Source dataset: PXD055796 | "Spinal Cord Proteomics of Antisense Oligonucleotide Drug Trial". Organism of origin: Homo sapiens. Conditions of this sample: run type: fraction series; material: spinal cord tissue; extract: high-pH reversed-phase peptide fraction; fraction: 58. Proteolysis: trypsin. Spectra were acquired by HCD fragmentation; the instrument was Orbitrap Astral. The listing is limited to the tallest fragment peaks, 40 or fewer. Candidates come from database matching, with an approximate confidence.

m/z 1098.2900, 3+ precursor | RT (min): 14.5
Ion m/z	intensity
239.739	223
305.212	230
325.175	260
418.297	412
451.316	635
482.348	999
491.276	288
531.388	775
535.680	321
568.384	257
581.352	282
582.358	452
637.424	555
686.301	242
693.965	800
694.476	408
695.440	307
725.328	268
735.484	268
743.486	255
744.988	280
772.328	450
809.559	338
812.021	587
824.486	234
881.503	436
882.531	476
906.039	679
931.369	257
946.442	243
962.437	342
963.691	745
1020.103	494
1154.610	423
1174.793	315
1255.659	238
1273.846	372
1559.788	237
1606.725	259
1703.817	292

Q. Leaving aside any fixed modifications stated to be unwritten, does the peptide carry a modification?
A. Yes, it carries a TMTpro tag on the N-terminus, a TMTpro tag on K3, carbamidomethylation on C11 and a TMTpro tag on K21.

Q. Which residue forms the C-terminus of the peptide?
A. K = lysine.

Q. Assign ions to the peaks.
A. tag ion = 305.212, b1 = 418.297, y1 = 451.316, b3++ = 482.348, b2 = 531.388, y2 = 582.358, b7++ = 637.424, b8++ = 693.965, y3 = 695.440, b9-H2O++ = 735.484, y4 = 824.486, y5 = 881.503, b11++ = 906.039, b3 = 963.691, y7 = 1154.610, b6 = 1174.793, y8 = 1255.659, b7 = 1273.846

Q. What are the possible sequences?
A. [+304.2071]-LLK[+304.2071]PGGVLTYC[+57.0215]NLTSWGELMK[+304.2071]
Chance of being right: 99%
Not ruled out: n/a

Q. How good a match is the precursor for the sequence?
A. That is an error of -1.9 ppm, since the calculated m/z is 1098.2921.

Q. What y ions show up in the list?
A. y1, y2, y3, y4, y5, y7 and y8.

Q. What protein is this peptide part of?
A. Guanidinoacetate N-methyltransferase (GAMT, Q14353), residues 159 to 179.

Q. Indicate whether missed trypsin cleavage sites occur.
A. No missed cleavages.